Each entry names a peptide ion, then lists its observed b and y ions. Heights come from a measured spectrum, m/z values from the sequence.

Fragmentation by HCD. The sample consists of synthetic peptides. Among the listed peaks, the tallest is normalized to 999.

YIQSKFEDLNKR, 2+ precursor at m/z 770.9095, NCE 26
- 175.119 252 "y1"
- 277.155 272 "b2"
- 303.214 43 "y2"
- 405.213 394 "b3"
- 417.257 78 "y3"
- 492.245 145 "b4"
- 525.291 83 "y8++"
- 530.341 402 "y4"
- 568.807 129 "y9++"
- 620.340 108 "b5"
- 632.836 999 "y10++"
- 645.368 153 "y5"
- 689.378 256 "y11++"
- 767.409 100 "b6"
- 774.410 265 "y6"
- 896.451 64 "b7"
- 921.479 808 "y7"
- 1011.478 149 "b8"
- 1049.574 201 "y8"
- 1124.562 21 "b9"
- 1136.606 468 "y9"
- 1264.664 223 "y10"
- 1366.700 81 "b11"

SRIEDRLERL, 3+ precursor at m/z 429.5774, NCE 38
- 132.102 109 "y1"
- 244.140 454 "b2"
- 288.203 188 "y2"
- 343.719 395 "y5++"
- 357.224 150 "b3"
- 379.201 273 "b6++"
- 401.233 393 "y6++"
- 417.246 684 "y3"
- 435.743 65 "b7++"
- 465.754 999 "y7++"
- 486.267 808 "b4"
- 500.265 240 "b8++"
- 522.296 469 "y8++"
- 530.330 411 "y4"
- 601.294 593 "b5"
- 757.395 39 "b6"
- 870.479 40 "b7"

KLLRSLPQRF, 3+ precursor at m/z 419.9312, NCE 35
- 166.086 15 "y1"
- 256.189 4 "b4++"
- 274.153 49 "y4++"
- 299.705 6 "b5++"
- 322.187 18 "y2"
- 356.247 11 "b6++"
- 404.774 7 "b7++"
- 450.246 38 "y3"
- 452.262 26 "y7++"
- 468.803 10 "b8++"
- 508.804 343 "y8++"
- 511.371 9 "b4"
- 547.299 239 "y4"
- 565.346 999 "y9++"
- 598.404 6 "b5"
- 660.383 22 "y5"
- 747.415 59 "y6"

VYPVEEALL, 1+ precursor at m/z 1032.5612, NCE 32
- 245.186 155 "y2"
- 263.139 938 "b2"
- 360.192 999 "b3"
- 459.260 215 "b4"
- 588.303 261 "b5"
- 717.345 298 "b6"
- 770.429 679 "y7"
- 788.383 699 "b7"
- 901.467 148 "b8"
- 933.493 96 "y8"

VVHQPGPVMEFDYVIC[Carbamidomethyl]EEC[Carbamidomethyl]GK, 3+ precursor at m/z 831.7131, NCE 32
- 147.113 129 "y1"
- 204.134 71 "y2"
- 364.165 293 "y3"
- 464.262 359 "b4"
- 473.252 83 "b9++"
- 493.208 254 "y4"
- 537.774 83 "b10++"
- 618.336 135 "b6"
- 622.250 129 "y5"
- 668.821 284 "b12++"
- 750.353 90 "b13++"
- 782.281 999 "y6"
- 799.887 119 "b14++"
- 814.457 445 "b8"
- 895.365 944 "y7"
- 945.497 276 "b9"
- 994.433 395 "y8"
- 1074.540 257 "b10"
- 1272.524 125 "y10"
- 1336.635 282 "b12"

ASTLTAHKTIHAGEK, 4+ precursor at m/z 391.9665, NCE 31
- 147.113 776 "y1"
- 159.076 422 "b2"
- 271.140 235 "y5++"
- 276.155 162 "y2"
- 333.177 458 "y3"
- 340.858 127 "y9+++"
- 398.219 191 "y11+++"
- 404.214 675 "y4"
- 442.253 253 "y8++"
- 469.597 128 "y13+++"
- 510.783 940 "y9++"
- 541.273 478 "y5"
- 546.301 422 "y10++"
- 596.825 999 "y11++"
- 653.367 400 "y12++"
- 654.357 380 "y6"
- 703.891 82 "y13++"
- 755.405 649 "y7"
- 883.500 623 "y8"
- 1020.559 116 "y9"

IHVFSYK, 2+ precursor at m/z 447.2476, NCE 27
- 147.113 99 "y1"
- 251.150 387 "b2"
- 310.176 66 "y2"
- 350.219 94 "b3"
- 390.706 999 "y6++"
- 397.208 95 "y3"
- 497.287 9 "b4"
- 544.277 188 "y4"
- 584.319 21 "b5"
- 643.345 600 "y5"
- 747.382 13 "b6"
- 780.404 108 "y6"